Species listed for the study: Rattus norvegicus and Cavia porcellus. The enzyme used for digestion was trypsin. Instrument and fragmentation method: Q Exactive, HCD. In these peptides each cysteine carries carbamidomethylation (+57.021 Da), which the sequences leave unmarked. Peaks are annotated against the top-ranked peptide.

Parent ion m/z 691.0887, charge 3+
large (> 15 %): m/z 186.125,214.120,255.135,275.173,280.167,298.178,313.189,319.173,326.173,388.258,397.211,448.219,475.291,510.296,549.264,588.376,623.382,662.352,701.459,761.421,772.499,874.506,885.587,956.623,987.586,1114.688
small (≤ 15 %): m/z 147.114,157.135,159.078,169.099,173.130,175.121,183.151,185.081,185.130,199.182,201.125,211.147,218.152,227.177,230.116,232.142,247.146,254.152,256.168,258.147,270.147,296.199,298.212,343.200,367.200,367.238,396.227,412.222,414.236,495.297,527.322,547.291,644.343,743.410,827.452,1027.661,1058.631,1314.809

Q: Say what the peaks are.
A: 147.114 y1 +K, 218.152 y2 +A, 275.173 y3 +G, 388.258 y4 +L, 475.291 y5 +S, 588.376 y6 +L, 701.459 y7 +I, 772.499 y8 +A, 885.587 y9 +L, 956.623 y10 +A, 1027.661 y11 +A, 1114.688 y12 +S, 1314.809 y14 +SI, 214.120 b2 +NV, 313.189 b3 +V, 547.291 b5 +FS, 644.343 b6 +P, 201.125 y2-NH3, 258.147 y3-NH3, 186.125 a2, 230.116 int. SAA, 256.168 int. AAL, 280.167 int. SPL-H2O, 298.178 int. SPL, 298.212 int. LAI, 343.200 int. ISAA

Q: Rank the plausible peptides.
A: NVVFSPLSISAALAILSLGAK
Probability: 99%

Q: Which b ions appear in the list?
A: b2, b3, b5 and b6.

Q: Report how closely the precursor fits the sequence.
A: The deviation from the calculated m/z of 691.0769 is +17.1 ppm.